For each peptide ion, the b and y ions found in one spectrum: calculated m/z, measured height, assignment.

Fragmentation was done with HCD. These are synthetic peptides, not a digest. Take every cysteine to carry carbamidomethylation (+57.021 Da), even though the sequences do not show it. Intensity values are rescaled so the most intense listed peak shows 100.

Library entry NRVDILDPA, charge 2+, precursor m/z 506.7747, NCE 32
187.1077	97	y2
271.1513	2	b2
302.1347	10	y3
356.2110	1	b6²⁺
370.2197	1	b3
413.7245	1	b7²⁺
462.2509	1	b8²⁺
485.2467	16	b4
598.3307	19	b5
711.4148	18	b6
826.4418	100	b7

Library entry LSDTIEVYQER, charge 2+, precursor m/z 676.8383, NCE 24
175.1190	4	y1
201.1234	12	b2
304.1616	5	y2
316.1503	8	b3
417.1980	27	b4
432.2201	11	y3
468.7429	2	y7²⁺
519.2667	1	y8²⁺
530.2820	11	b5
576.7802	2	y9²⁺
595.2834	39	y4
620.2962	2	y10²⁺
659.3246	8	b6
694.3519	32	y5
758.3931	6	b7
823.3945	100	y6
921.4564	1	b8
936.4785	29	y7
1037.5262	14	y8
1049.5150	1	b9
1152.5531	24	y9
1178.5576	1	b10
1239.5852	13	y10

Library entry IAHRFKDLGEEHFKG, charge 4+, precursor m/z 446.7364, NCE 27
185.1284	11	b2
204.1343	11	y2
239.6479	2	b4²⁺
244.6344	9	y4²⁺
309.1557	8	y5²⁺
322.1874	2	b3
351.2027	10	y3
377.2296	4	b6²⁺
402.1878	3	y7²⁺
434.7430	11	b7²⁺
458.7298	9	y8²⁺
478.5810	2	b12³⁺
488.2528	14	y12³⁺
488.2616	14	y4
491.2851	2	b8²⁺
516.2433	5	y9²⁺
519.7958	2	b9²⁺
533.9391	64	y13³⁺
557.6181	100	y14³⁺
584.3171	11	b10²⁺
617.3042	4	y5
648.8384	6	b11²⁺
653.8250	2	y11²⁺
717.3679	3	b12²⁺
746.3468	2	y6
803.3682	7	y7
916.4523	2	y8

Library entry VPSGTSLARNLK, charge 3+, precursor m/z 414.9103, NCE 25
147.1128	5	y1
197.1284	7	b2
260.1969	1	y2
284.1605	1	b3
301.1927	1	y5²⁺
341.1819	1	b4
357.7347	1	y6²⁺
374.2398	1	y3
401.2507	2	y7²⁺
451.7745	3	y8²⁺
480.2853	18	y9²⁺
492.2671	1	b10²⁺
523.8013	88	y10²⁺
529.2617	1	b6
530.3409	1	y4
548.8091	1	b11²⁺
572.3276	100	y11²⁺
601.3780	3	y5
714.4621	1	y6
801.4941	2	y7
902.5418	1	y8
959.5632	2	y9
1046.5953	2	y10

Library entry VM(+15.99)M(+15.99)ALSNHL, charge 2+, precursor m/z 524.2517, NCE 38
132.1019	7	y1
247.1111	69	b2
269.1608	100	y2
383.2037	26	y3
394.1465	17	b3
465.1836	13	b4
470.2358	75	y4
474.7175	9	y8²⁺
583.3198	62	y5
654.3569	66	y6
801.3923	30	y7
948.4277	3	y8

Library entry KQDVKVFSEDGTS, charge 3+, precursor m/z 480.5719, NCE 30
106.0499	100	y1
207.0975	7	y2
257.1608	6	b2
349.7134	7	b6²⁺
372.1878	21	b3
423.2476	6	b7²⁺
471.2562	19	b4
531.2849	9	b9²⁺
588.7984	17	b10²⁺
599.3511	15	b5
617.3091	17	b11²⁺
667.8329	6	b12²⁺
698.4196	6	b6
845.4880	5	b7

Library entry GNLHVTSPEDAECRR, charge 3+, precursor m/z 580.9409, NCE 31
172.0717	14	b2
175.1190	4	y1
246.1290	7	y3²⁺
285.1557	1	b3
346.1689	28	y5²⁺
403.6823	7	y6²⁺
422.2146	17	b4
491.2507	2	y3
516.7300	9	y8²⁺
521.2831	10	b5
560.2460	14	y9²⁺
610.7698	93	y10²⁺
622.3307	2	b6
660.3041	100	y11²⁺
691.3304	6	y5
709.3628	3	b7
728.8335	53	y12²⁺
783.8519	1	b14²⁺
785.3755	9	y13²⁺
1032.4528	1	y8
1050.4851	2	b10

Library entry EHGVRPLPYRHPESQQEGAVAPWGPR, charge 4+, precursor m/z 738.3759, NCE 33
175.1190	5	y1
212.1030	3	b4²⁺
226.1224	2	b6³⁺
267.1088	8	b2
272.1717	2	y2
306.6663	34	y5²⁺
329.1932	12	y3
342.1848	7	y6²⁺
395.2219	2	b7²⁺
515.2725	16	y4
584.2989	2	y11²⁺
595.3044	16	b15³⁺
603.3306	5	b10²⁺
612.3253	100	y5
637.9906	10	b16³⁺
671.8600	11	b11²⁺
681.0048	10	b17³⁺
683.3624	56	y6
689.0048	3	y18³⁺
700.0120	24	b18³⁺
723.6910	7	b19³⁺
782.4308	34	y7
784.9077	14	b13²⁺
828.4237	10	b14²⁺
853.4679	8	y8
873.4213	3	y16²⁺
892.4530	34	b15²⁺
895.4650	8	y24³⁺
910.4894	40	y9
956.4822	13	b16²⁺
1021.0035	8	b17²⁺
1039.5320	19	y10
1049.5143	15	b18²⁺
1085.0328	24	b19²⁺
1134.5670	5	b20²⁺
1170.0856	6	b21²⁺

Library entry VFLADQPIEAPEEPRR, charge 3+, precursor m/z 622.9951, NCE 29
175.1190	3	y1
214.6400	1	y3²⁺
247.1441	29	b2
360.2282	8	b3
392.2090	2	y6²⁺
427.7276	6	y7²⁺
428.2728	4	y3
431.2653	1	b4
492.2489	1	y8²⁺
548.7909	3	y9²⁺
557.3154	3	y4
597.3173	49	y10²⁺
661.3466	33	y11²⁺
718.8600	38	y12²⁺
754.3786	68	y13²⁺
783.4108	4	y6
810.9207	100	y14²⁺
854.4479	3	y7
884.4548	19	y15²⁺
983.4905	1	y8
1193.6273	2	y10

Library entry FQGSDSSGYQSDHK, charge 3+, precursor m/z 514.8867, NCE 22
147.1128	1	y1
200.1030	1	y3²⁺
276.1343	32	b2
284.1717	2	y2
307.6483	1	y5²⁺
333.1557	2	b3
389.1799	1	y6²⁺
417.6907	1	y7²⁺
486.2307	3	y4
504.7227	4	y9²⁺
562.2361	2	y10²⁺
605.7522	2	y11²⁺
614.2892	3	y5
634.2629	100	y12²⁺
698.2922	7	y13²⁺
766.3002	2	b8
777.3526	1	y6
834.3741	2	y7

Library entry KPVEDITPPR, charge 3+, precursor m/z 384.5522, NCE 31
175.1190	43	y1
185.1159	17	y3²⁺
226.1550	5	b2
235.6397	3	y4²⁺
272.1717	27	y2
325.2234	7	b3
369.2245	100	y3
392.2160	2	b7²⁺
454.2660	7	b4
470.2722	29	y4
569.2930	56	b5
682.3770	29	b6
698.3832	1	y6

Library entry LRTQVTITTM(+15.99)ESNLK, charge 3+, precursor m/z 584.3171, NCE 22
147.1128	10	y1
250.1530	2	b4²⁺
260.1969	8	y2
299.6872	7	b5²⁺
350.2110	42	b6²⁺
369.1786	9	y6²⁺
374.2398	7	y3
406.7531	22	b7²⁺
419.7024	33	y7²⁺
457.2769	43	b8²⁺
470.2262	65	y8²⁺
499.2987	23	b4
507.8008	3	b9²⁺
526.7682	21	y9²⁺
577.2921	12	y10²⁺
581.3184	9	b10²⁺
590.3144	36	y5
598.3671	30	b5
626.8263	3	y11²⁺
645.8397	8	b11²⁺
689.3558	3	b12²⁺
699.4148	52	b6
737.3498	61	y6
746.3772	8	b13²⁺
802.9193	12	b14²⁺
812.4988	68	b7
838.3975	74	y7
913.5466	22	b8
939.4452	100	y8
1014.5942	6	b9
1052.5293	18	y9
1153.5769	5	y10

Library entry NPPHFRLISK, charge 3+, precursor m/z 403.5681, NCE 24
147.1128	3	y1
212.1030	5	b2
234.1448	3	y2
308.7107	1	y5²⁺
347.2289	1	y3
382.2449	4	y6²⁺
450.7743	20	y7²⁺
488.2798	1	b8²⁺
499.3007	100	y8²⁺
531.7958	1	b9²⁺
547.8271	34	y9²⁺
616.4141	1	y5
763.4825	5	y6
900.5414	2	y7